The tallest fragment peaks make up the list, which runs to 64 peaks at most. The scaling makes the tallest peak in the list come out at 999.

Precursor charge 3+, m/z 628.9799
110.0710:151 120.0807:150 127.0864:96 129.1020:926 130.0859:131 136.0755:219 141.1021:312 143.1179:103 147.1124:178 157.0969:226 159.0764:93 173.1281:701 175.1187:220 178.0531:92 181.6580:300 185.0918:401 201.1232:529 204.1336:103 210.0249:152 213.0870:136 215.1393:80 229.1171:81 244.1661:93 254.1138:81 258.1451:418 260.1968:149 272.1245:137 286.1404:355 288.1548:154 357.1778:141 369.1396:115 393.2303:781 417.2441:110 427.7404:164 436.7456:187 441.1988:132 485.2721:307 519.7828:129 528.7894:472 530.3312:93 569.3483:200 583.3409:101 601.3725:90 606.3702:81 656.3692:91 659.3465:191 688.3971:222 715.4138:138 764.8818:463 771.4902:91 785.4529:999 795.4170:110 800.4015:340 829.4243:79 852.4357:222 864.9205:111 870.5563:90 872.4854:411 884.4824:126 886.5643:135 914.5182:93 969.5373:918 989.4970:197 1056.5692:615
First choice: [+57.0215]-VEAPDVEVHGPDWHLK (0.85); else anything else (0.15)
Chemical formula: C85H125N23O26
Theoretical neutral mass: 1883.9166 Da
Mass error: +0.7 ppm
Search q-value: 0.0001
Taxon: Mus musculus
Measured neutral mass: 1883.918 Da
Annotated peaks: 129.1020 (a1) | 764.8818 (y13++) | 258.1451 (a2) | 286.1404 (b2) | 800.4015 (y14++) | 157.0969 (b1) | 852.4357 (y7) | 989.4970 (y8) | 147.1124 (y1) | 110.0710 (H immonium) | 260.1968 (y2) | 357.1778 (b3) | 441.1988 (int PDVE) | 130.0859 (y1-NH3) | 864.9205 (y15++) | 795.4170 (y6) | 583.3409 (y4)

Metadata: The sample was sourced from Mus musculus. Cleaved with trypsin. Spectra were acquired by HCD fragmentation; the instrument was Orbitrap Eclipse.